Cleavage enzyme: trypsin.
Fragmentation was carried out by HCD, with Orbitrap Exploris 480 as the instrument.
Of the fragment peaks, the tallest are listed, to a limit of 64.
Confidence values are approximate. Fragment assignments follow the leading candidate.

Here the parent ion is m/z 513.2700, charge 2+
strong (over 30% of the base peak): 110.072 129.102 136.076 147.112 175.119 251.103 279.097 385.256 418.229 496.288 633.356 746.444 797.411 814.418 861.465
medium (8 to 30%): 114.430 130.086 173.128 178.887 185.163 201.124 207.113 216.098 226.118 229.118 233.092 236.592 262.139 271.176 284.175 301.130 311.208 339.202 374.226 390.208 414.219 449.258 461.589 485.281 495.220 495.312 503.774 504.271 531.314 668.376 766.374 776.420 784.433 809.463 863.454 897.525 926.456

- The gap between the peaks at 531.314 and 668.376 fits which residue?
  Difference 137.062, in line with histidine (H) (residue mass 137.059).

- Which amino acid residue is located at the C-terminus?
  Lysine [K].

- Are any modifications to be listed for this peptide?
  Nope.

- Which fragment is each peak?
  y(1) = 147.112, y(2) = 262.139, y(4) = 418.229, y(5) = 531.314, y(6) = 668.376, y(7) = 797.411, y(8) = 926.456, b(2) = 229.118, b(4) = 495.220, y(1)-H2O = 129.102, y(1)-NH3 = 130.086, y(7)-H2O^2+ = 390.208, a(2) = 201.124, immonium H = 110.072

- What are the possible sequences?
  {"VEEHIGVDK": "99%"}